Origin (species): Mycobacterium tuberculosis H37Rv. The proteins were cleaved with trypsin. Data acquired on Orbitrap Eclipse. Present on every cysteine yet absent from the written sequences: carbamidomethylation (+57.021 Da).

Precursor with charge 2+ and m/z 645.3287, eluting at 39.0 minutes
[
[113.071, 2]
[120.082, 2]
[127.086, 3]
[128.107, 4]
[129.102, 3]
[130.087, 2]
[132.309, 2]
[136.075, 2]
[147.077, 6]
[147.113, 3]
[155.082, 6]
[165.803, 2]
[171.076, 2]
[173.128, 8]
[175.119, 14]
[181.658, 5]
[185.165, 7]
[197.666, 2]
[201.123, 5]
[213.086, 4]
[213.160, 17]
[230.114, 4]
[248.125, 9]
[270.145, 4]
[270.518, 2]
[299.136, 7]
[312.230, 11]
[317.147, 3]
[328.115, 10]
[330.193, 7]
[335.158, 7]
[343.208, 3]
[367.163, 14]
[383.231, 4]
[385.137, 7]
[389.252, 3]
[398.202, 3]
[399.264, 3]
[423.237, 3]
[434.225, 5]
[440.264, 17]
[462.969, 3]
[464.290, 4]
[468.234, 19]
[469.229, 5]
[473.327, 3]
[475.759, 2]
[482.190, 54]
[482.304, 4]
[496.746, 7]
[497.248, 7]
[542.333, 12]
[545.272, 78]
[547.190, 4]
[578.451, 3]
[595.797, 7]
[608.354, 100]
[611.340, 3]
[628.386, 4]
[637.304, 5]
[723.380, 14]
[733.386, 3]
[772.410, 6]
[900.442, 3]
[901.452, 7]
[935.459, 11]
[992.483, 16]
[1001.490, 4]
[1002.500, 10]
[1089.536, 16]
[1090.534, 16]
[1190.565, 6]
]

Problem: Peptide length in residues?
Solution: 13 amino acid residues.

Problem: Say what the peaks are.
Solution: int PG-CO (127.086), int PG (155.082), a2 (173.128), y1 (175.119), b2 (201.123), int PD (213.086), int PDD (328.115), y3 (343.208), int PGPD (367.163), int GPDD (385.137), y4-NH3 (423.237), y4 (440.264), y9++ (468.234), int PGPDD (482.190), y10++ (496.746), y10++ 13C (497.248), y11++ (545.272), y12++ (595.797), y6 (608.354), y7 (723.380), y9 (935.459), y10 (992.483), y11 (1089.536), y11 13C (1090.534)

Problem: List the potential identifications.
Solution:
- VTPGPDDPAPPAR, high

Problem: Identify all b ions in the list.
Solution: b2.

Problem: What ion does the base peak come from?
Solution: m/z: 608.354 | Ion: y6 | Description: the last 6 residues (PAPPAR), charge 1+

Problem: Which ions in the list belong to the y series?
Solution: y1, y3, y4, y6, y7, y9, y10, y11 and y12.

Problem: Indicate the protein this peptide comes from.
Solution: Probable conserved proline rich membrane protein (Rv2164c, O06213), residues 251 to 263.